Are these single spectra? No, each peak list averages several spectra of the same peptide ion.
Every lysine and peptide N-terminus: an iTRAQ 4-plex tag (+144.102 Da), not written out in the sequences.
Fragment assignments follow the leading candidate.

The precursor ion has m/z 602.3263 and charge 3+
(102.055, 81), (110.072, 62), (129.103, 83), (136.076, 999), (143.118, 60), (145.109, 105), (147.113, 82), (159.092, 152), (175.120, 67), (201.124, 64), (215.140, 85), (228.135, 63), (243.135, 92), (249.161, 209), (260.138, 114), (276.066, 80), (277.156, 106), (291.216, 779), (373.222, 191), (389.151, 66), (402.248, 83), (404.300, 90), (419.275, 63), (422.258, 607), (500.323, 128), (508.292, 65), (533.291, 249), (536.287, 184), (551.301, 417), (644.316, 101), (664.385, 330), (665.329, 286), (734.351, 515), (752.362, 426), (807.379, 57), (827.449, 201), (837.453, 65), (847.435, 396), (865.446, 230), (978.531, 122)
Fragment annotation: 102.055 is imm. E, 136.076 is imm. Y, 145.109 is tag ion, 201.124 is int. SL, 215.140 is int. LE-CO, 243.135 is int. LE, 249.161 is int. IY-CO, 260.138 is b1+, 277.156 is int. IY, 291.216 is y1+, 373.222 is b2+, 422.258 is y2+, 508.292 is a3+, 533.291 is y3-H2O+, 536.287 is b3+, 551.301 is y3+, 664.385 is y4+, 665.329 is b4+, 734.351 is b5-H2O+, 752.362 is b5+, 827.449 is y5+, 837.453 is a6+, 847.435 is b6-H2O+, 865.446 is b6+, 978.531 is b7+
Ranked matches:
  DIYESLLYLEMK 0.99
Modified residues: only the fixed ones
Matched intensity: 85%
Cleavages seen: 11 of 11

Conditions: The sample originates from Plasmodium falciparum. The peptide ions were fragmented by HCD.